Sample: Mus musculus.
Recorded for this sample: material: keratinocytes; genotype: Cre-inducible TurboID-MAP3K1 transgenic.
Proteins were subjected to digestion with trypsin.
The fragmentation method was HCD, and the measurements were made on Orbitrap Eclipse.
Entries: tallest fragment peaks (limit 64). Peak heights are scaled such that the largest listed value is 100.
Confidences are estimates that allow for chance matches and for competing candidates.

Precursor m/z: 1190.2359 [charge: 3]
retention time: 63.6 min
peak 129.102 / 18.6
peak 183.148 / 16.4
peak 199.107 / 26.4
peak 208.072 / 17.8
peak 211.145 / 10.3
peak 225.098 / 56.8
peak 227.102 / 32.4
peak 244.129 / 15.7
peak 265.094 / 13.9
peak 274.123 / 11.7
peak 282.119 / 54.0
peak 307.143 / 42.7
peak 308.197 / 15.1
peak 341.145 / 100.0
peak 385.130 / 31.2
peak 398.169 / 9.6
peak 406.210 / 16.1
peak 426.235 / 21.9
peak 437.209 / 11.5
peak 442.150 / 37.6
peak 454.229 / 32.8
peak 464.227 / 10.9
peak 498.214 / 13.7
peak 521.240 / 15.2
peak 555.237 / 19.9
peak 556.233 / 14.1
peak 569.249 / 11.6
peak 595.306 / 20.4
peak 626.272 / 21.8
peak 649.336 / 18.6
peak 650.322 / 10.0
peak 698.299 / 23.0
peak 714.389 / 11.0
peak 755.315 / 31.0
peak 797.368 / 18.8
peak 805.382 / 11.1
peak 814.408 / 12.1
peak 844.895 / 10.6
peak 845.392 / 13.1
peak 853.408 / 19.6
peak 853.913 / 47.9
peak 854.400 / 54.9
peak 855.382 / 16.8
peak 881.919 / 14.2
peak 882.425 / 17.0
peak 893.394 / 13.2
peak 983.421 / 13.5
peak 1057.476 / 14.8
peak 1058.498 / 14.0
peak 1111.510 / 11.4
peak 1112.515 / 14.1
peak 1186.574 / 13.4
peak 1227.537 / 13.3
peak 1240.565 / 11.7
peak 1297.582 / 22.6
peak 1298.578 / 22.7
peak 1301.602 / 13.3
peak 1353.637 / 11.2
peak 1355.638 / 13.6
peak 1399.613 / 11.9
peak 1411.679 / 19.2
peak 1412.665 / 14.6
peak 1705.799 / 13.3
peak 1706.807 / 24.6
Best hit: SHC[+57.0215]IAEVEKDAIPE[+57.0215]NLPPLTADFAEDKDVC[+57.0215]K
Confidence: 0.65
Neutral mass: 3567.686 Da
Ion assignments:
129.102,y1-H2O
225.098,b2
307.143,y2
308.197,internal LPP
385.130,b3
398.169,internal PE[+57.0215]N
406.210,y3
498.214,b4
521.240,y4
569.249,b5
595.306,internal PPLTAD
649.336,y5
698.299,b6
797.368,b7
844.895,y15-NH3++
845.392,y15-NH3++ isotope
853.408,y15++
893.394,y7
1111.510,y9
1112.515,y9 isotope
1240.565,b11
1297.582,y11
1298.578,y11 isotope
1353.637,b12
1705.799,y15
1706.807,y15 isotope